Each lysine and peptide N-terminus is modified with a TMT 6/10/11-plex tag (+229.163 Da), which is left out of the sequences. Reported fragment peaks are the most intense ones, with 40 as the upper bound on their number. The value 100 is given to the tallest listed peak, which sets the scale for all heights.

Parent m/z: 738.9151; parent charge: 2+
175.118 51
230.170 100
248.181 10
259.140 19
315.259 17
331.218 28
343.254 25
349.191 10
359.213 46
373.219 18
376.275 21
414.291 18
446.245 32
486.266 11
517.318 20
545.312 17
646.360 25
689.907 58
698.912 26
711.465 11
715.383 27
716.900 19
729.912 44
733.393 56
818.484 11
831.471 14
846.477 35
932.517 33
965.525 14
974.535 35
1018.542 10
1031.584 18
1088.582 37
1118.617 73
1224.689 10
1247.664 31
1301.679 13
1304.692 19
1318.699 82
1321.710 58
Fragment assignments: {"175.118": "y1", "831.471": "y7", "932.517": "y8", "1031.584": "y9", "1118.617": "y10", "359.213": "b1", "446.245": "b2", "545.312": "b3", "646.360": "b4", "733.393": "b5", "846.477": "b6", "974.535": "b7", "1088.582": "b8", "259.140": "y2-NH3", "486.266": "y4-NH3", "715.383": "b5-H2O", "331.218": "a1", "517.318": "a3", "818.484": "a6", "729.912": "parent-H2O++", "230.170": "whole tag"}
Assignment: ESVTSLQNITR (almost certain, 99%)
Modified residues: only the fixed ones
Molecular formula: C59[13C]4H110N17[15N]O22
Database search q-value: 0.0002
Protein match: Mitochondrial poly(A) polymerase (MTPAP, A0A8C0MML5)
Position in protein: 121-131
Measured neutral mass: 1475.816 Da

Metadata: Sample species: Canis lupus familiaris. Peptides were produced with trypsin as the protease. The measurements were made on Orbitrap Fusion Lumos.